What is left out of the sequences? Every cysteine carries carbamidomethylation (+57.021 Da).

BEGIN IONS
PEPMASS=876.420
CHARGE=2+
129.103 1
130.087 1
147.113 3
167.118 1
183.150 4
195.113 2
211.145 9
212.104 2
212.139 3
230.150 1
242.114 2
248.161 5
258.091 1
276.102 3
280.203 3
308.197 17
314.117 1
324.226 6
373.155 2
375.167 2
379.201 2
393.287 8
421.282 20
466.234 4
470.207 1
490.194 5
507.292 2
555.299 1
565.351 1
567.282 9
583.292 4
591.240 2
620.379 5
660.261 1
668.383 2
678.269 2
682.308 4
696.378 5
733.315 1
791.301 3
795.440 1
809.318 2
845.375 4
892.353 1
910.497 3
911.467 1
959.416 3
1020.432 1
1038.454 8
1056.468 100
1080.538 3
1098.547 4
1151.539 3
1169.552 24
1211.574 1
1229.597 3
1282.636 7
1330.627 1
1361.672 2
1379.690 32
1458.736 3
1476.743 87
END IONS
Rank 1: SGMPPIIPNYDTSMTK, very strong
Formula: C76H122N18O25S2; Calculated mass: 1750.8270 Da; Matched intensity: 88%; Bond coverage: 13 of 15; Measured neutral mass: 1750.825 Da
Annotation: y1-H2O at 129.103, y1-NH3 at 130.087, y1 at 147.113, int(PP-CO) at 167.118, int(PI-CO) at 183.150, int(PP) at 195.113, int(PI) at 211.145, int(PN) at 212.104, y2-H2O at 230.150, y2 at 248.161, b3-H2O at 258.091, b3 at 276.102, int(PPI) at 308.197, int(PII) at 324.226, b4 at 373.155, int(PNY) at 375.167, y3 at 379.201, int(PPII) at 421.282, y4 at 466.234, b5 at 470.207, int(PNYD) at 490.194, a6 at 555.299, y5 at 567.282, b6 at 583.292, int(PNYDT) at 591.240, a7 at 668.383, y6 at 682.308, b7 at 696.378, y7 at 845.375, y8 at 959.416, y9-H2O at 1038.454, y9 at 1056.468, y10-H2O at 1151.539, y10 at 1169.552, y11 at 1282.636, y12-H2O at 1361.672, y12 at 1379.690, y13-H2O at 1458.736, y13 at 1476.743

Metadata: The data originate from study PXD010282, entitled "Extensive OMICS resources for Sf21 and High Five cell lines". The study covers Spodoptera frugiperda and Trichoplusia ni. The digest was prepared with trypsin. Where isotope peaks gave a fragment's charge, it was converted to its singly charged m/z.